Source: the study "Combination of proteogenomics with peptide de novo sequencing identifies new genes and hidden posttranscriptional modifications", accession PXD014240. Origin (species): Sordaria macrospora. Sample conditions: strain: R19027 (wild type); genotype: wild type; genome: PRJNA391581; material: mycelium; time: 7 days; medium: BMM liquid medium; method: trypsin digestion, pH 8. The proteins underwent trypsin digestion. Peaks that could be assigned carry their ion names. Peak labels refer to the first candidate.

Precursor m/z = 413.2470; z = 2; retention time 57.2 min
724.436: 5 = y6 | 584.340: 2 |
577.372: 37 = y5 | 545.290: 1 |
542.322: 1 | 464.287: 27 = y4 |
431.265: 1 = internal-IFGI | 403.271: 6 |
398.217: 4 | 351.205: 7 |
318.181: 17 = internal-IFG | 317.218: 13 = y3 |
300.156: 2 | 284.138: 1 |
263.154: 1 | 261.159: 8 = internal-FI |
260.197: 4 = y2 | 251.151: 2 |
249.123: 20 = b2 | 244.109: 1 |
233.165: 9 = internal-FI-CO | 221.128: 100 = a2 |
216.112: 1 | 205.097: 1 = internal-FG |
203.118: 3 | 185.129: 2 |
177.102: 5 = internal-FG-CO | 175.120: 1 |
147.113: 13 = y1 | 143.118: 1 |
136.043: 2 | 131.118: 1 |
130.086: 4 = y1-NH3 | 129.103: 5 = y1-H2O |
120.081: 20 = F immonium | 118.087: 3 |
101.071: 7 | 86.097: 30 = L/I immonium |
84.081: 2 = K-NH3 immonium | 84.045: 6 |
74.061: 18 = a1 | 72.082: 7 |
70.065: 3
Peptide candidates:
* TFIFGIK	almost certain
Modified residues: none
Mass error: -0.2 ppm
Matched intensity: 84%
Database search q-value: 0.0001
Protein's organism: Sordaria macrospora
Residues the ladder does not order: none